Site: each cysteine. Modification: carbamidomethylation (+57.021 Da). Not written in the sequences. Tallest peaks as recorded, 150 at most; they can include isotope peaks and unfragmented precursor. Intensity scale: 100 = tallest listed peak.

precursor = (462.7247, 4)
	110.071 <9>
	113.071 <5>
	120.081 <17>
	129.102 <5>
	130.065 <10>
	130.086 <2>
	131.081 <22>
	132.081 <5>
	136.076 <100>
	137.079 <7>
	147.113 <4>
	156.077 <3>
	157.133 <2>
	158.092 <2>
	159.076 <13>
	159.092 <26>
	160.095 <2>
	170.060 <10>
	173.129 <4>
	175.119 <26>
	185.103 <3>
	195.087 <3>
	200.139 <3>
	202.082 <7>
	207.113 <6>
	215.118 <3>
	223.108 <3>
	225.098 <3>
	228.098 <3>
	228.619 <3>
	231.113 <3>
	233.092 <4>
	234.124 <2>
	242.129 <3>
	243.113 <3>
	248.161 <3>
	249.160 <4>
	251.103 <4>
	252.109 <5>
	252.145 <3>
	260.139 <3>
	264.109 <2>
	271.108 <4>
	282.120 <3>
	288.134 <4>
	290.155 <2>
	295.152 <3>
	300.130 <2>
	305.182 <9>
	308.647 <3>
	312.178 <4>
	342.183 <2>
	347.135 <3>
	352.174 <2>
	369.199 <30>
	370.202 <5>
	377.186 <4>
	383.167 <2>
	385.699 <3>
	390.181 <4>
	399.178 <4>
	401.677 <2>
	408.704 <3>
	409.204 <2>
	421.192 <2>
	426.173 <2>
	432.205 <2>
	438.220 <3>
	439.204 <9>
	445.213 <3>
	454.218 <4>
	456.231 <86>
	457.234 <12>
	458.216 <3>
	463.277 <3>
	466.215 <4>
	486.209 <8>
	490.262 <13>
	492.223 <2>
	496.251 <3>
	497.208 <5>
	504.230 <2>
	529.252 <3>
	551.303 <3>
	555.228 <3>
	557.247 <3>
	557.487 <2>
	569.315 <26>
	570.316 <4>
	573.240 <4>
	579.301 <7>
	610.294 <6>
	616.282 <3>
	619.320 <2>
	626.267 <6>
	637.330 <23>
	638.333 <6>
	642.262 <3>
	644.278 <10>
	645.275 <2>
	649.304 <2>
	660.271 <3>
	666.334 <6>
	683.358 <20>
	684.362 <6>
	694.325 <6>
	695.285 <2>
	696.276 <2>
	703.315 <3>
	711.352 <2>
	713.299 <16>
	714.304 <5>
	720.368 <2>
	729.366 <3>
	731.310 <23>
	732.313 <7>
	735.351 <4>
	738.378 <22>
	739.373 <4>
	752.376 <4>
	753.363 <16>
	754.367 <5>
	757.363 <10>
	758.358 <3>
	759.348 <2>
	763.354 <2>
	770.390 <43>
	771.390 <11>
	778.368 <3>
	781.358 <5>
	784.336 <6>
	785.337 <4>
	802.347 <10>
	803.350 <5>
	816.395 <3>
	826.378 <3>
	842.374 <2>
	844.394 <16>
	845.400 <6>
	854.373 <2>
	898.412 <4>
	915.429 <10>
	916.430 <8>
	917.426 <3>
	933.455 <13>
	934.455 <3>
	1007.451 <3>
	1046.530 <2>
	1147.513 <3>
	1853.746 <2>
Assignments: 110.071 -> Imm-H; 120.081 -> Imm-F; 131.081 -> a2; 136.076 -> Imm-Y; 137.079 -> Imm-Y 13C; 158.092 -> y1-NH3; 159.076 -> b2; 175.119 -> y1; 185.103 -> y3++; 195.087 -> internal GH; 202.082 -> internal SN; 223.108 -> internal YS-CO; 225.098 -> internal HS; 228.619 -> y4++; 233.092 -> internal YS-H2O; 251.103 -> internal YS; 252.109 -> internal NH; 264.109 -> internal SGH-H2O; 282.120 -> internal SGH; 288.134 -> b3-H2O; 295.152 -> y2-NH3; 312.178 -> y2; 342.183 -> y6++; 352.174 -> y3-NH3; 369.199 -> y3; 370.202 -> y3 13C; 377.186 -> y7-NH3++; 383.167 -> internal HSSA; 385.699 -> y7++; 399.178 -> internal FNH; 401.677 -> b8++; 426.173 -> internal NHSS; 438.220 -> y4-H2O; 439.204 -> y4-NH3; 456.231 -> y4; 457.234 -> y4 13C; 458.216 -> b9++; 486.209 -> internal SFNH; 529.252 -> a5; 551.303 -> y5-H2O; 557.247 -> b5; 569.315 -> y5; 570.316 -> y5 13C; 616.282 -> a6; 626.267 -> b6-H2O; 644.278 -> b6; 645.275 -> b6 13C; 666.334 -> y6-NH3; 683.358 -> y6; 684.362 -> y6 13C; 703.315 -> a7; 713.299 -> b7-H2O; 714.304 -> b7-H2O 13C; 731.310 -> b7; 732.313 -> b7 13C; 752.376 -> y7-H2O; 753.363 -> y7-NH3; 754.367 -> y7-NH3 13C; 763.354 -> y14-NH3++; 770.390 -> y7; 771.390 -> y7 13C; 784.336 -> b8-H2O; 785.337 -> b8-H2O 13C; 802.347 -> b8; 803.350 -> b8 13C; 898.412 -> b9-NH3; 915.429 -> b9; 916.430 -> b9 13C; 917.426 -> b9 13C2; 933.455 -> y8; 934.455 -> y8 13C; 1046.530 -> y9; 1147.513 -> b11-H2O
Top hit: ASFNHSSALYSNLSGHR [confident, 99%]
Mods: none | Calculated mass: 1846.8711 Da | Mass error: -0.7 ppm | Bond coverage: 13 of 16 | From protein: Synemin (SYNM, O15061) | Taxon: Homo sapiens | Observed mass: 1846.870 Da

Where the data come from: Sample: Homo sapiens. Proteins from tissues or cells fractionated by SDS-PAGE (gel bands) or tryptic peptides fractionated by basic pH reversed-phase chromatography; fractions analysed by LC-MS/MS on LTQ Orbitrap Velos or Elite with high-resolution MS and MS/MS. Experimental condition: clinical group: histologically normal; time: adult; material: urinary bladder; extract: basic reversed-phase peptide fractionation; method: basic reversed-phase fractionation, LTQ Orbitrap Elite; fraction: 17. Fragmentation: HCD.